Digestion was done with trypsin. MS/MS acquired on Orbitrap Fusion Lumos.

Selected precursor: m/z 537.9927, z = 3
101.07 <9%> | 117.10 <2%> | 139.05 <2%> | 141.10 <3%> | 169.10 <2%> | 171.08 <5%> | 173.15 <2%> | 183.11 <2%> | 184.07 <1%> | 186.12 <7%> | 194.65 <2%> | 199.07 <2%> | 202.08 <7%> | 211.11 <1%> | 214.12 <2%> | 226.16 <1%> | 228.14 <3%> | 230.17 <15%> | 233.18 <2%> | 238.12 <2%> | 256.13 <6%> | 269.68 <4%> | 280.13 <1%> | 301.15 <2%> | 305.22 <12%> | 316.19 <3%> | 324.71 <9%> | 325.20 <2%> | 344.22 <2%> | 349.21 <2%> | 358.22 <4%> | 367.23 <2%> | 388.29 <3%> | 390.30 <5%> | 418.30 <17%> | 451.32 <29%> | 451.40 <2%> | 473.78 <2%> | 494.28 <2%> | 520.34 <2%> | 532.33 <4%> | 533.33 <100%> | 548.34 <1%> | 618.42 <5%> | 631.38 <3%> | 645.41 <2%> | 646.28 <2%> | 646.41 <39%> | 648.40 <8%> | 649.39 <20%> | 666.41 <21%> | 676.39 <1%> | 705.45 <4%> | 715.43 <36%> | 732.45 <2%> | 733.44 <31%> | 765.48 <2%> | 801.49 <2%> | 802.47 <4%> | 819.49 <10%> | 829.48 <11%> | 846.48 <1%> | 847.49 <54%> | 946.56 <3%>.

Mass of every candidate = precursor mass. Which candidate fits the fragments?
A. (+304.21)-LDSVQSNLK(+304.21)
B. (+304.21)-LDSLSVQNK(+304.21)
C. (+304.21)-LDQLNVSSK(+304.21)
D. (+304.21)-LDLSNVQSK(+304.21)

D
b and y ion matches: 6 for A, 5 for B, 5 for C and 11 for D.

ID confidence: 99%
Assigned peaks:
101.07  Q immonium
184.07  internal SN-H2O
186.12  internal NV-CO
202.08  internal SN
214.12  internal NV
226.16  y1 2+
228.14  internal VQ
269.68  y2 2+
305.22  tag ion
324.71  y3-H2O 2+
325.20  y3-NH3 2+
390.30  a1
418.30  b1
451.32  y1
520.34  y2-H2O
533.33  b2
618.42  a3
646.41  b3
648.40  y3-H2O
649.39  y3-NH3
666.41  y3
705.45  a4
715.43  b4-H2O
733.44  b4
765.48  y4
819.49  a5
829.48  b5-H2O
847.49  b5
946.56  b6